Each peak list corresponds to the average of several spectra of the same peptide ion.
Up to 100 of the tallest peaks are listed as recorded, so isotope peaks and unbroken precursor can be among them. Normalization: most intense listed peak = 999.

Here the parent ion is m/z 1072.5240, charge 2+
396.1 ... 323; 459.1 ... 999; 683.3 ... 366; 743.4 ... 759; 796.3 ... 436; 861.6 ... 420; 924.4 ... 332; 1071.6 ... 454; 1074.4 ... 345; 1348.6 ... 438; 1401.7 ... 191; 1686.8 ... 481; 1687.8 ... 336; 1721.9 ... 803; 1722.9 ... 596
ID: VEGHPYLQFASGDIGDPSVR (confidence 0.90)
Molecular formula: C95H142N26O31; Residues whose order the peaks leave open: V1-H4, P5-Y6, F9-D13, I14-D16, P17-R20
Fragment ions: 743.4 y7; 1348.6 y13; 1721.9 y16; 861.6 y16++; 683.3 b6; 796.3 b7; 924.4 b8; 1401.7 b13; 1686.8 b16; 1687.8 b16 isotope; 1722.9 y16 isotope

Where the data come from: Organism of origin: Zea mays. Fragmentation was carried out by HCD. Fragment masses are of low resolution, good to about 0.5 m/z.